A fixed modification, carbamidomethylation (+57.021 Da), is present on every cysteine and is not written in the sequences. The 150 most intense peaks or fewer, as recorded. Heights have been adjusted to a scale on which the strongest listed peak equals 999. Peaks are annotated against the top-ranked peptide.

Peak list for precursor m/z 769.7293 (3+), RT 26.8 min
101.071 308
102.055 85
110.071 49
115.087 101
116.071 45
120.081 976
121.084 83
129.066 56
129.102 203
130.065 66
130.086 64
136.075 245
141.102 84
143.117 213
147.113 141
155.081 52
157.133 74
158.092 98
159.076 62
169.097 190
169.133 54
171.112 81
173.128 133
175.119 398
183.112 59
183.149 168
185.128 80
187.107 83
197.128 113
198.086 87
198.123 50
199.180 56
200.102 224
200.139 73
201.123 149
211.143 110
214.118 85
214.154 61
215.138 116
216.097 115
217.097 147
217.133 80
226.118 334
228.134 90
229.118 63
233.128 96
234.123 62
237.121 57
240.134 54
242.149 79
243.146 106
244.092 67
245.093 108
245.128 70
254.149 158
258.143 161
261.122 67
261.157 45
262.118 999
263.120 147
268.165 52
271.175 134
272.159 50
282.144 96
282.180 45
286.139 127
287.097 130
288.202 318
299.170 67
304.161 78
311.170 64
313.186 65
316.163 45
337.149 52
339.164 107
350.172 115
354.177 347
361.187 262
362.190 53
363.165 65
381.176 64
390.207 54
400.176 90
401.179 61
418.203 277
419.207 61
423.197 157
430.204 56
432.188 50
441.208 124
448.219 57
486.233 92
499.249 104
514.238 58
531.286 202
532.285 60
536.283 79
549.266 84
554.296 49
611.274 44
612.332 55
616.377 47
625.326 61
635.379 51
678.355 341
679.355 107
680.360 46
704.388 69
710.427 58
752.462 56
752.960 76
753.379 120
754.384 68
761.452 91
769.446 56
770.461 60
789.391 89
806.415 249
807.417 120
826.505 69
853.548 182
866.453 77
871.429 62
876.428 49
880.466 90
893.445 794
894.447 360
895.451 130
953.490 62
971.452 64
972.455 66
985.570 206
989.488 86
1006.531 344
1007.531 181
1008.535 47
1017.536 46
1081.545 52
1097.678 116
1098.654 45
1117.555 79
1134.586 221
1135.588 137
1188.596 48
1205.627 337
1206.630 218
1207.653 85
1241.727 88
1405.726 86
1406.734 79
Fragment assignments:
y1	175.119
y2	304.161
y3	418.203
y4	531.286
y5	678.355
y6	806.415
y7	893.445
y8	1006.531
y9	1134.586
y10	1205.627
y12	1405.726
b2	262.118
b3	361.187
b4	448.219
b5	549.266
y1-17	158.092
y6-17	789.391
y9-17	1117.555
y10-17	1188.596
b2-17	245.093
b4-18	430.204
b9-18	971.452
a2	234.123
IA-28 internal	157.133
VS-18 internal	169.097
SI-28 internal	173.128
SI-18 internal	183.112
IA internal	185.128
VS internal	187.107
QS-18 internal	198.086
PQ-28 internal	198.123
AQ internal	200.102
LN-28 internal	200.139
SI internal	201.123
NV internal	214.118
QL-28 internal	214.154
QS internal	216.097
PQ internal	226.118
LN internal	228.134
QL internal	242.149
NE internal	244.092
SIA-18 internal	254.149
FL internal	261.157
SIA internal	272.159
STP internal	286.139
IAQ internal	313.186
PQQ internal	354.177
SQF internal	363.165
PQQS internal	441.208
PQQSIA internal	625.326
Q immonium	101.071
E immonium	102.055
F immonium	120.081
F immonium isotope	121.084
b2 isotope	263.120
b3 isotope	362.190
y3 isotope	419.207
y4 isotope	532.285
y5 isotope	679.355
y5 2nd isotope	680.360
y6 isotope	807.417
y7 isotope	894.447
y7 2nd isotope	895.451
b9-18 isotope	972.455
y8 isotope	1007.531
y8 2nd isotope	1008.535
y9 isotope	1135.588
y10 isotope	1206.630
y12 isotope	1406.734
Best candidate: FNVSTPQQSIAQLSQFLNER
Reliability: 0.99
Modified residues: none; Formula: C101H159N29O33; Error: +0.2 ppm; Explained intensity: 62%; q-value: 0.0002; Precursor neutral mass: 2306.166 Da; Order not shown by the fragments: F1-N2, P6-Q8, S9-I10

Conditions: Peptides were generated by digestion with trypsin. These are HCD spectra acquired on Q Exactive HF.